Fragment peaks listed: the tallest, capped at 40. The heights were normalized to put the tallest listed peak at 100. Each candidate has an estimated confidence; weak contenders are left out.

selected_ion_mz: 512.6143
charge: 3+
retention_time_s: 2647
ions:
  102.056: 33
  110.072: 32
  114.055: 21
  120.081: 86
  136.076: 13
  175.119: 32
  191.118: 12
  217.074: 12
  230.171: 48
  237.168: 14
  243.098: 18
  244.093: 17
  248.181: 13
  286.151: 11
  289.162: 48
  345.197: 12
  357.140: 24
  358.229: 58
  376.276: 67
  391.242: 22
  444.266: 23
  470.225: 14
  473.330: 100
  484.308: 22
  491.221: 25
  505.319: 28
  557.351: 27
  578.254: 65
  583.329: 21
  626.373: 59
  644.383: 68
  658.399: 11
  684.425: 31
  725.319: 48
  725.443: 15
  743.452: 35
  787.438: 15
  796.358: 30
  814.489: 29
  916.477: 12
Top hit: (ac)-AENLLDGPPNPK(tmt)
Estimated confidence: almost certain
PTMs: acetylation on the N-terminus and a TMT 6/10/11-plex tag on K12
Elemental formula: C65[13C]4H111N16[15N]O22
Precursor mass error: +1.1 ppm
Share of listed intensity explained: 31%
Backbone bonds with an ion: 8 of 11
Ion assignments: 376.276 is y1; 473.330 is y2; 237.168 is y2^2+; 684.425 is y4; 391.242 is y5^2+; 114.055 is b1; 243.098 is b2; 357.140 is b3; 470.225 is b4; 102.056 is imm. E; 230.171 is cleaved tag
Looks chimeric with: (tmt)-DVLSVAFSSDNR/3 at m/z 513.61, with 175.119 is y1; 289.162 is y2; 444.266 is b2; 491.221 is y4; 557.351 is b3; 578.254 is y5; 644.383 is b4; 725.319 is y6; 743.452 is b5; 796.358 is y7; 814.489 is b6

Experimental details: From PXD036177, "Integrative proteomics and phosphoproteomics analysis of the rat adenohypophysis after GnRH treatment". The sample under study is from Rattus norvegicus. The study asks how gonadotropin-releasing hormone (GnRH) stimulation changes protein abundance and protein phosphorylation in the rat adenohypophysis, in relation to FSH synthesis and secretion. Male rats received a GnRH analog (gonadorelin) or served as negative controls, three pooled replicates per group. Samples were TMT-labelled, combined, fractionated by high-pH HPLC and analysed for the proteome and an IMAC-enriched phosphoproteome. The sample: material: adenohypophysis; multiplexed conditions: negative control and GnRH (gonadorelin) treated. The digest was prepared with trypsin. Instrument used: Q Exactive HF. Fragmentation used: HCD.